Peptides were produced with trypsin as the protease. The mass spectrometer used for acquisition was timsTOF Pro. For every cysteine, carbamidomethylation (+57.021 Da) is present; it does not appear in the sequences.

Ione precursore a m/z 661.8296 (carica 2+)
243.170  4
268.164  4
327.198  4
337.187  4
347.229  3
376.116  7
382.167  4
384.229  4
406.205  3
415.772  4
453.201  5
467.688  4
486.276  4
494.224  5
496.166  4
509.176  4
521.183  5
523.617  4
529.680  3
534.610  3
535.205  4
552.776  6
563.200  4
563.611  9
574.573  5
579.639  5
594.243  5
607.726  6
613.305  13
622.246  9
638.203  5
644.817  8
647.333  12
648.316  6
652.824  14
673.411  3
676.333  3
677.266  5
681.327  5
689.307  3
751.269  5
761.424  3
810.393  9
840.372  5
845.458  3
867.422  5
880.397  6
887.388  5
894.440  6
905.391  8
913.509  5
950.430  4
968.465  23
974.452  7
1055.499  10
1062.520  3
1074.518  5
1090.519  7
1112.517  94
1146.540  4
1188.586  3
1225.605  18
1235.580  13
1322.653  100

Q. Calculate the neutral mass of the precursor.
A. Subtract 1.00728 from the m/z and multiply the result by 2: 1321.645 Da.

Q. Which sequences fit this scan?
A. PIGSSAYNDALSK, 0.99

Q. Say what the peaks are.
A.
ion	m/z
y3 +LSK	347.229
y6 +NDA	647.333
y7 +Y	810.393
y9 +SA	968.465
y10 +S	1055.499
y11 +G	1112.517
y12 +I	1225.605
y12^2	613.305
b3 +PIG	268.164
b7	676.333
b9 +ND	905.391
b4-H2O	337.187
b9-H2O	887.388
precursor-H2O^2	652.824
precursor	1322.653

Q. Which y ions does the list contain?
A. y3, y6, y7, y9, y10, y11 and y12.

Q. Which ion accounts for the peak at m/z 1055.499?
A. The peak at m/z 1055.499 is the ion y10, which here means the last 10 residues (SSAYNDALSK), charge 1+.

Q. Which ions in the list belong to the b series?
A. b3, b7 and b9.